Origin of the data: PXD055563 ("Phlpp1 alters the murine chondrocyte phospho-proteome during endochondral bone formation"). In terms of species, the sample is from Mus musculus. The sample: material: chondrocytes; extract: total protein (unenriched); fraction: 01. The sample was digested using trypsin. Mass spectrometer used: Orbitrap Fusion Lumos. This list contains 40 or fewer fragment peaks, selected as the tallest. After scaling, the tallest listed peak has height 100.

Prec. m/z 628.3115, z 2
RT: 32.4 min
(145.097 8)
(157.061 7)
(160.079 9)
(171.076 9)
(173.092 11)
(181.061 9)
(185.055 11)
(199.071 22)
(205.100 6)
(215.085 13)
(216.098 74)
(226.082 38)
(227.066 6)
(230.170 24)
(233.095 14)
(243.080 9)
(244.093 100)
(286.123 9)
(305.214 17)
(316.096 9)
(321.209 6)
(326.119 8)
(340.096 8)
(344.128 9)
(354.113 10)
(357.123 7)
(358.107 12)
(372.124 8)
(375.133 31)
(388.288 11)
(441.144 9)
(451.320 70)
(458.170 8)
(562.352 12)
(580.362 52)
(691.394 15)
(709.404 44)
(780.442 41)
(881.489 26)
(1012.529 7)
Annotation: 451.320 is y1 | 580.362 is y2 | 709.404 is y3 | 780.442 is y4 | 881.489 is y5 | 1012.529 is y6 | 244.093 is b2 | 375.133 is b3 | 562.352 is y2-18 | 691.394 is y3-18 | 226.082 is b2-18 | 227.066 is b2-17 | 357.123 is b3-18 | 358.107 is b3-17 | 458.170 is b4-18 | 216.098 is a2 | 145.097 is int. TA-28 | 173.092 is int. TA | 205.100 is int. MT-28 | 215.085 is int. MT-18 | 233.095 is int. MT | 305.214 is whole tag
Peptide call: NEMTAEEK[TMTpro] (confidence 99%)
Elemental formula: C45[13C]7H87N11[15N]2O20S | Calculated monoisotopic mass: 1254.6087 Da | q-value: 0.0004 | Precursor neutral mass: 1254.608 Da